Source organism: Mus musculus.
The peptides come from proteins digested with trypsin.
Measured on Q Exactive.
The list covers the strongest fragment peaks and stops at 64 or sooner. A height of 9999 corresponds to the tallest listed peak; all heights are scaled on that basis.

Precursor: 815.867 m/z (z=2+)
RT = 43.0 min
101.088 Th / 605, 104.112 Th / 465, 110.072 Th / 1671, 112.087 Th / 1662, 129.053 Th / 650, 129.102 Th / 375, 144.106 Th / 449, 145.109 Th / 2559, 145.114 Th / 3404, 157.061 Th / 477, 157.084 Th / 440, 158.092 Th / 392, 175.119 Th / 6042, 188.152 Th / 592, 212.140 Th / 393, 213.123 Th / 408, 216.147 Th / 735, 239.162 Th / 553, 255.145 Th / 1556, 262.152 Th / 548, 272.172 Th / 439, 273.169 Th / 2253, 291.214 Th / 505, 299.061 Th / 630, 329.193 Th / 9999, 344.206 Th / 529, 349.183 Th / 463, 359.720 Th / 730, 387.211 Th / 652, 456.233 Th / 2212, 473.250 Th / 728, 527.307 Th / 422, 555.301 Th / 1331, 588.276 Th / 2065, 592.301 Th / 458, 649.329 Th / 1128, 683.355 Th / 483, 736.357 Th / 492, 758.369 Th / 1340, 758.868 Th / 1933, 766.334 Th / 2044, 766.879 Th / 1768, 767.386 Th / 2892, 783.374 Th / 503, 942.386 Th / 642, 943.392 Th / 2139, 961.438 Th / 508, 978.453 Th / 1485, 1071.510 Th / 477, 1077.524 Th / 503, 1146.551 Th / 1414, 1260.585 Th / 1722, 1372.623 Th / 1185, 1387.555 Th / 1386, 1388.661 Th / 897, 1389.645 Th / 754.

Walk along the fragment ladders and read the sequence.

The precursor appears at m/z 815.867 with charge 2+; its neutral mass is 1629.719 Da.

We read the y series from the C-terminus, starting from water plus a proton (19.018):
y1 175.119: +156.101 = R
y2 262.152: +87.033 = S
y3 349.183: +87.031 = S
y(n) 592.301: +243.118 = possibly G + W, or R + S
y(n) 649.329: +57.028 = G
y(n) 736.357: +87.028 = S
y(n) 978.453: +242.096 = possibly N + Q
y(n) 1077.524: +99.071 = V
From the last y ion up to MH+: 553.20 = an unresolved gap

b series read N-terminus first; origin at a proton (1.007):
b1 273.169: +272.162 = Q with the terminal +144.10
b2 387.211: +114.042 = N

b 387.211 plus y 1077.524 differs from the neutral mass plus two protons by 167.00 = S(+79.97)

From these steps alone: (+144.10)-QNS(+79.97)V<242.096>SG<243.118>SSR.

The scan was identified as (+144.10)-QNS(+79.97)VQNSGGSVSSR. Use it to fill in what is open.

- QN: calculated 242.102, observed 242.096
- GSV: calculated 243.122, observed 243.118
The whole peptide comes to 1629.723 Da, against 1629.719 measured.

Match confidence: 0.99
Peaks accounted for: imm(R-NH3) = 112.087, whole tag = 145.109, y1-NH3 = 158.092, y1 = 175.119, y2 = 262.152, b1 = 273.169, y3 = 349.183, b2 = 387.211, b3-H3PO4 = 456.233, b4-H3PO4 = 555.301, y6 = 592.301, y7 = 649.329, b5-H3PO4 = 683.355, y8 = 736.357, precursor-H3PO4^2 = 766.879, precursor-H3PO4^2+i = 767.386, y10-NH3 = 961.438, y10 = 978.453, y11 = 1077.524, y12-H3PO4 = 1146.551, y13-H3PO4 = 1260.585